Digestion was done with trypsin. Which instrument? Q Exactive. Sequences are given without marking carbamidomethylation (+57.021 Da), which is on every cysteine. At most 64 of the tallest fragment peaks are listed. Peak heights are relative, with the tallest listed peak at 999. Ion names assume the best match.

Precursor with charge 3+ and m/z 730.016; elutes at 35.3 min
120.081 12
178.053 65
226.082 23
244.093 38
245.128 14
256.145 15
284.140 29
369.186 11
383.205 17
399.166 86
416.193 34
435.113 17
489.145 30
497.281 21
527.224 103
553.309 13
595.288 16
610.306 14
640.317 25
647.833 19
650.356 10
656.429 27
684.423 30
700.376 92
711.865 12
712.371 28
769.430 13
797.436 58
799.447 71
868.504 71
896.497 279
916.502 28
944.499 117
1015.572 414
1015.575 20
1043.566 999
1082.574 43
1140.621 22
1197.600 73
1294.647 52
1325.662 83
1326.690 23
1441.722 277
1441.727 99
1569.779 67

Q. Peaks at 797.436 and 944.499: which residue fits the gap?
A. Delta = 147.063; match: phenylalanine (F) (residue mass 147.068).

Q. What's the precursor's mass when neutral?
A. It comes to 2187.026 Da, via (m/z − 1.00728) × 3.

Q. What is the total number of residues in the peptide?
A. 18 residues in total.

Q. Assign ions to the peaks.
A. [(1043.566, "b9"), (1015.572, "a9"), (944.499, "b8"), (527.224, "internal PWDQ"), (1441.727, "b12"), (700.376, "b6"), (399.166, "internal PWD"), (1569.779, "b13"), (797.436, "b7"), (244.093, "internal DQ"), (489.145, "y4-NH3"), (284.140, "internal PW"), (916.502, "a8"), (1326.690, "b11"), (1140.621, "b10"), (383.205, "internal VPW"), (256.145, "internal PW-CO"), (245.128, "b2"), (769.430, "a7"), (553.309, "internal PDALR"), (120.081, "immonium F")]

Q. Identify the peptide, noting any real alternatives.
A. FPDALRPFVPWDQLENED 99%

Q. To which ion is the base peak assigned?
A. You are looking at b9 at m/z 1043.566, which corresponds to the first 9 residues (FPDALRPFV), charge 1+.

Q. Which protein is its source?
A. Exostosin-1 (EXT1, Q16394), residues 58 to 75.

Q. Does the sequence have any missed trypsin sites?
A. None.

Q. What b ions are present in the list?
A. b2, b6, b7, b8, b9, b10, b11, b12 and b13.